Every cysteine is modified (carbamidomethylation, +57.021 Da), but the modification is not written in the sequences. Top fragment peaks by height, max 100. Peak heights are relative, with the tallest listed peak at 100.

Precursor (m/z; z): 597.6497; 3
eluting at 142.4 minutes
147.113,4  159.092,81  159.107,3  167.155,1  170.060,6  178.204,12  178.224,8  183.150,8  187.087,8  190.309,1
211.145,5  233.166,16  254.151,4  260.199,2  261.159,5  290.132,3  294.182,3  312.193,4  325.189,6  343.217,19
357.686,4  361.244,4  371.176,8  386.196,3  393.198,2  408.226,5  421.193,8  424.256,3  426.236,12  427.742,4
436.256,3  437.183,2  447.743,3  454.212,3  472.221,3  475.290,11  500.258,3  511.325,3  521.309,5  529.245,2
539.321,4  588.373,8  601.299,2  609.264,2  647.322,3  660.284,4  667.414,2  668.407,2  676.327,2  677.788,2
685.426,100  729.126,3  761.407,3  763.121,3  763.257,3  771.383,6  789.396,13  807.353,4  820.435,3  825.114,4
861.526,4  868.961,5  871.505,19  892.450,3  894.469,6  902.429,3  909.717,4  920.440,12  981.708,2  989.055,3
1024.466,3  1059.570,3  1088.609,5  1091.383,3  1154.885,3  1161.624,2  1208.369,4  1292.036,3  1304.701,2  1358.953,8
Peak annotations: 685.426 (y6), 159.092 (Imm-W), 343.217 (y6^2+), 871.505 (y7), 233.166 (a2), 789.396 (b7), 920.440 (b8), 426.236 (internal-PINT), 475.290 (y4), 371.176 (internal-ICP), 421.193 (b3), 588.373 (y5), 183.150 (internal-PL-CO), 325.189 (internal-PIN), 771.383 (b7-H2O), 211.145 (internal-PL), 261.159 (b2), 147.113 (y1), 312.193 (internal-PLT), 427.742 (y7-NH3^2+), 539.321 (internal-PINTL), 361.244 (y3), 892.450 (a8), 1059.570 (y9), 436.256 (y7^2+), 902.429 (b8-H2O), 500.258 (internal-PLTGM), 761.407 (a7), 294.182 (internal-PLT-H2O), 472.221 (internal-CPLT), 667.414 (y6-H2O), 260.199 (y2), 668.407 (y6-NH3), 393.198 (a3)
Match: FICPLTGMWPINTLK
Match confidence: 0.99
Elemental formula: C84H131N19O20S2 | Theoretical neutral mass: 1789.9259 Da | Mass error: +0.8 ppm | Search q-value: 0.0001 | Order not fixed by the main ion series: F1-I2, P4-T6

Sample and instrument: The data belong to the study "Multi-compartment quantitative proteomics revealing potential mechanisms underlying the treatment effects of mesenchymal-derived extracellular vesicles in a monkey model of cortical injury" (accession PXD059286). Source organism: Macaca mulatta. Experimental condition: material: depleted plasma; health: cortical injury of primary motor cortex; time: 14 days after injury (before second infusion). Proteins were proteolysed with trypsin. Precursors were fragmented using HCD; instrument: Orbitrap Fusion Lumos.